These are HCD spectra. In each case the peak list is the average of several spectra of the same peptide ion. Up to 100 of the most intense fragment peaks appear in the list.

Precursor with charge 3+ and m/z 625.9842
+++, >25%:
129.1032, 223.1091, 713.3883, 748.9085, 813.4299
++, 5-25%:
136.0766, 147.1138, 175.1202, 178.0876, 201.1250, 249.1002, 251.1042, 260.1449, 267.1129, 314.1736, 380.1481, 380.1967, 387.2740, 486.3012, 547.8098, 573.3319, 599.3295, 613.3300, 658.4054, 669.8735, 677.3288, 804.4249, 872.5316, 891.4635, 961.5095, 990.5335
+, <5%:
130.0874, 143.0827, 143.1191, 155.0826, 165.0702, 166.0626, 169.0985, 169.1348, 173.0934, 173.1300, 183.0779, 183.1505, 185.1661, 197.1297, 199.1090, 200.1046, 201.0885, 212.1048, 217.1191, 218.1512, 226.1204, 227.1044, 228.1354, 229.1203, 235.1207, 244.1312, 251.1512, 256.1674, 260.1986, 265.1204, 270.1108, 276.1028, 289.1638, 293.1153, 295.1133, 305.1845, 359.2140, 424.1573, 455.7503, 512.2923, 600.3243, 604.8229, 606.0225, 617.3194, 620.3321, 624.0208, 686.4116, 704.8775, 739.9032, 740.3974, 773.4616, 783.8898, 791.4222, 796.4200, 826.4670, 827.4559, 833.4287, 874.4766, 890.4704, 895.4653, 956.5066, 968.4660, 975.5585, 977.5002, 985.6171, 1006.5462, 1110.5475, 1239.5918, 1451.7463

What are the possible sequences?
#1 SYEASLMALHDRDVIR: 99%

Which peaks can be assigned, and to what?
a2 = 223.1091, y14++ = 813.4299, y13++ = 748.9085, y12++ = 713.3883, b2 = 251.1042, Imm-Y = 136.0766, y10++ = 613.3300, y1 = 175.1202, y14-H2O++ = 804.4249, y11++ = 669.8735, y3 = 387.2740, y9++ = 547.8098, b3 = 380.1481, internal-SL = 201.1250, y5 = 658.4054, y13-NH3++ = 740.3974, y8++ = 512.2923, internal-LH = 251.1512, internal-YE = 293.1153, y12-NH3++ = 704.8775, internal-YE-CO = 265.1204, internal-SL-CO = 173.1300, y13-H2O++ = 739.9032, y7++ = 455.7503, internal-EA-CO = 173.0934, internal-EA-H2O = 183.0779, y10-NH3++ = 604.8229, internal-EA = 201.0885, y8-NH3 = 1006.5462

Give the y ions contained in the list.
y1, y3, y5, y7, y8, y9, y10, y11, y12, y13 and y14.

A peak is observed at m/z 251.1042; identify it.
The annotation at m/z 251.1042 is b2, which stands for the first 2 residues (SY), charge 1+.

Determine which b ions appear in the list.
b2 and b3.

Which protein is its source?
Formate acetyltransferase 1 (pflB, P09373), residues 506 to 521.